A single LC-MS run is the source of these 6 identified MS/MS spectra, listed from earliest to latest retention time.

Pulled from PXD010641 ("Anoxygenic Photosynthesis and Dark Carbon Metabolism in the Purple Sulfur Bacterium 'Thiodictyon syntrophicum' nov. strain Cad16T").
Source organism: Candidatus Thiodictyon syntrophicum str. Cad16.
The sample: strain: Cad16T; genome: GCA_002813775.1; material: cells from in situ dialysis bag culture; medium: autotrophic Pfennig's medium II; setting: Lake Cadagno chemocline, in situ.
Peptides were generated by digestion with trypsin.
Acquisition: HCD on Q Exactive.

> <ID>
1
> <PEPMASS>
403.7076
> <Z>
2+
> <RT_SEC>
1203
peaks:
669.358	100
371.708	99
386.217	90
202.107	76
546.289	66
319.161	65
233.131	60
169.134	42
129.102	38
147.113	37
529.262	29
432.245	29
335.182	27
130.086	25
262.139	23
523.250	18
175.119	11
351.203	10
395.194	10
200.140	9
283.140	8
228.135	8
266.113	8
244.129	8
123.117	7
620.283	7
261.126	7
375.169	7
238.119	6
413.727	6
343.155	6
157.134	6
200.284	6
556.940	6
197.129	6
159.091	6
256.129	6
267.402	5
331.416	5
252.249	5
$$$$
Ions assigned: y_1 at 147.113, y_2 at 262.139, y_3 at 319.161, y_4 at 432.245, y_5 at 546.289, b_2 at 261.126, b_3 at 375.169, y_1-H2O at 129.102, y_1-NH3 at 130.086, y_2-H2O at 244.129, y_5-NH3 at 529.262, b_2-CH4SO at 197.129, a_2 at 233.131, p-CH4SO 2+ at 371.708, p-NH3 2+ at 395.194
Peptide candidates: {"M[+15.9949]LNLGDK": 0.99}
Matched intensity: 51%
Cleavages seen: 5 of 6
Species: Candidatus Thiodictyon

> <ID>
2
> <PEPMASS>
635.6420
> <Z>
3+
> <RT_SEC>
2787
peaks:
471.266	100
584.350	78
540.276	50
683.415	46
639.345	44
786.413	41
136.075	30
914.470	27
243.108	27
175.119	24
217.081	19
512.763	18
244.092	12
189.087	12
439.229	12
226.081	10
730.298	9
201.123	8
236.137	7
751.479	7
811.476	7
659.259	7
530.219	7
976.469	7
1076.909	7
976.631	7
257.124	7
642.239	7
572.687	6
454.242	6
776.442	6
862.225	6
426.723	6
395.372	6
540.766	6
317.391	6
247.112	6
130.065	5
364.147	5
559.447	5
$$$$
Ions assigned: y_1 at 175.119, y_4 at 471.266, y_4 2+ at 236.137, y_5 at 584.350, y_6 at 683.415, y_7 at 811.476, b_2 at 217.081, b_5 at 530.219, b_6 at 659.259, b_7 at 730.298, y_4-NH3 at 454.242, b_6-NH3 at 642.239, a_2 at 189.087, internal EN-H2O at 226.081, internal NQ at 243.108, internal EN at 244.092, internal EAY at 364.147, immonium Y at 136.075
Peptide candidates: {"SENQAEAYSNQVLPQAR": 0.99}
Matched intensity: 59%
Cleavages seen: 9 of 16
Species: Candidatus Thiodictyon

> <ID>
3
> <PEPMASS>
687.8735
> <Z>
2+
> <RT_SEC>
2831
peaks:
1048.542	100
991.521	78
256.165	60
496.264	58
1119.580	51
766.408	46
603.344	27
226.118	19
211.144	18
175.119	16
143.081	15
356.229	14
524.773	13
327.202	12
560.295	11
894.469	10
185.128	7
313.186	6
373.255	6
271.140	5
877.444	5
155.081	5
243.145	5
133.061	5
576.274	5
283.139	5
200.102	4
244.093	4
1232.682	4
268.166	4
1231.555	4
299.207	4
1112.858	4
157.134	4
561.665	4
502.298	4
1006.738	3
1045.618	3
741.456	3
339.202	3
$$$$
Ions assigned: y_1 at 175.119, y_3 at 373.255, y_4 at 502.298, y_5 at 603.344, y_6 at 766.408, y_7 at 894.469, y_8 at 991.521, y_8 2+ at 496.264, y_9 at 1048.542, y_9 2+ at 524.773, y_10 at 1119.580, y_10 2+ at 560.295, b_2 at 143.081, b_3 at 256.165, b_4 at 327.202, y_3-NH3 at 356.229, y_7-NH3 at 877.444, a_4 at 299.207, internal GP at 155.081, internal AL-CO at 157.134, internal AL at 185.128, internal PQ at 226.118, internal GPQ at 283.139, internal ALAG at 313.186, internal LAGP at 339.202
Peptide candidates: {"AALAGPQYTEVVR": 0.99}
Matched intensity: 88%
Cleavages seen: 10 of 12
Species: Candidatus Thiodictyon

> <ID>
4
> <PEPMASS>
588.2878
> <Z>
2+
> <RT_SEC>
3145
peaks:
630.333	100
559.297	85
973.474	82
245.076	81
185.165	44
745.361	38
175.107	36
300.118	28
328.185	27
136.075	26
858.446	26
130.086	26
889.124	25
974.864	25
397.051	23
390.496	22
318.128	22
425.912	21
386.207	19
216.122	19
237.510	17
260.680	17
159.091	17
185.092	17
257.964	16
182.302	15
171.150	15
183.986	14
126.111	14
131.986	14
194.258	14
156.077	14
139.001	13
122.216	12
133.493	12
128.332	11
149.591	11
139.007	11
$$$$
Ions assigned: y_4 at 559.297, y_5 at 630.333, y_6 at 745.361, y_7 at 858.446, y_8 at 973.474, b_3 at 318.128, b_2-H2O at 185.092, b_3-H2O at 300.118, a_2 at 175.107, immonium W at 159.091
Peptide candidates: {"TTDLDAPWTR": 0.99}
Matched intensity: 44%
Cleavages seen: 5 of 9
Species: Candidatus Thiodictyon

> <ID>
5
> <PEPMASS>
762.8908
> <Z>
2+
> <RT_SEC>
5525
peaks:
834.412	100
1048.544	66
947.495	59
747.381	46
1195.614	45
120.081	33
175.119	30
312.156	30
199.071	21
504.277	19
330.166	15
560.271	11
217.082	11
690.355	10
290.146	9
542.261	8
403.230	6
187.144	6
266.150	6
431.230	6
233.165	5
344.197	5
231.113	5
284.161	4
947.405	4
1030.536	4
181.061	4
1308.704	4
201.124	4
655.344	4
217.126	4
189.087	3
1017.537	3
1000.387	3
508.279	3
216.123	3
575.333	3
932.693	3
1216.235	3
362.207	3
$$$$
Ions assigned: y_1 at 175.119, y_2 at 290.146, y_3 at 403.230, y_4 at 504.277, y_5 at 690.355, y_6 at 747.381, y_7 at 834.412, y_8 at 947.495, y_9 at 1048.544, y_10 at 1195.614, y_11 at 1308.704, b_2 at 217.082, b_3 at 330.166, y_9-H2O at 1030.536, b_2-H2O at 199.071, b_3-H2O at 312.156, b_5-H2O at 560.271, a_2 at 189.087, internal SL at 201.124, internal LFT-H2O at 344.197, internal LFT at 362.207, immonium F at 120.081
Peptide candidates: {"ESLFTLSGWTLDR": 0.99}
Matched intensity: 87%
Cleavages seen: 11 of 12
Species: Candidatus Thiodictyon

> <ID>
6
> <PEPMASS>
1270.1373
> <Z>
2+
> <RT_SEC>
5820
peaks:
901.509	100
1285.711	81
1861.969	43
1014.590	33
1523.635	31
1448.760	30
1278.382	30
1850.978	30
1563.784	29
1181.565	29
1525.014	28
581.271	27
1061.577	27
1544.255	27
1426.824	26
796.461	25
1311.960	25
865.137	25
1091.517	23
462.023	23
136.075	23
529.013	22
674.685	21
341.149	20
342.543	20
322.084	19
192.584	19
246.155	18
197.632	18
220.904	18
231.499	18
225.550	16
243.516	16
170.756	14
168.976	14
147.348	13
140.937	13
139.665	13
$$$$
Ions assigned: y_2 at 246.155, y_9 at 901.509, y_10 at 1014.590, y_13 at 1285.711, y_14 at 1448.760, y_15 at 1563.784, y_18 at 1861.969, b_10 at 1091.517, immonium Y at 136.075
Peptide candidates: {"LSQADYGLQDYAAEIDTAAALLAR": 0.90}
Matched intensity: 38%
Cleavages seen: 7 of 23
Species: Candidatus Thiodictyon